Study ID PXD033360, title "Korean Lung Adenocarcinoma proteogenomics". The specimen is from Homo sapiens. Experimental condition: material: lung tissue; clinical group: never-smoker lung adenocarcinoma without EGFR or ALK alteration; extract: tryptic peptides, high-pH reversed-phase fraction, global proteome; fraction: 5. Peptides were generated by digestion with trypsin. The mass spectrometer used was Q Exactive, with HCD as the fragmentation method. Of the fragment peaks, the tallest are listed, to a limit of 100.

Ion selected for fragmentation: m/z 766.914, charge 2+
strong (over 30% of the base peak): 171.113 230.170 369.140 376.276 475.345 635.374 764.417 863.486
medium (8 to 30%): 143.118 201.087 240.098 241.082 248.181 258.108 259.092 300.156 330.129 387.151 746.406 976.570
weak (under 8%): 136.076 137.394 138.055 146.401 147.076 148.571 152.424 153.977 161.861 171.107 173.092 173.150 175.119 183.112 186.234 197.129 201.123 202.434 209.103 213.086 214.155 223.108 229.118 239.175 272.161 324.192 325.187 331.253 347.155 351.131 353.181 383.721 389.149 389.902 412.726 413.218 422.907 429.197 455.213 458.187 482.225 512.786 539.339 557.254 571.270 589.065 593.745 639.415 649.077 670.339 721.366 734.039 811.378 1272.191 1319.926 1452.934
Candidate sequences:
1) VAEEQLVEC[+57.0215]VK[+229.1629] (very strong, 99%)
Formula: C63[13C]4H114N15[15N]O22S
Theoretical neutral mass: 1531.8119 Da
Share of listed intensity explained: 80%
Bonds covered: 9 of 10
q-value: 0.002
Protein match: Plasmalemma vesicle-associated protein (PLVAP, Q9BX97)
Location: 192-202
Taxon: Homo sapiens
Measured neutral mass: 1531.813 Da
Order not shown by the fragments: V1-A2
Assignments:
ion	m/z
a2	143.118
b2	171.113
internal AE-CO	173.092
internal AE	201.087
internal VE-CO	201.123
internal VE	229.118
cleaved tag	230.170
internal EQ-H2O	240.098
internal EE-H2O	241.082
internal EQ	258.108
internal EE	259.092
a3	272.161
b3	300.156
internal AEE	330.129
internal EEQ-H2O	369.140
y1	376.276
internal EEQ	387.151
internal VEC[+57.0215]	389.149
b4	429.197
internal AEEQ	458.187
y2	475.345
b5	557.254
y3	635.374
b6	670.339
y4-H2O	746.406
y4	764.417
y5	863.486
y6	976.570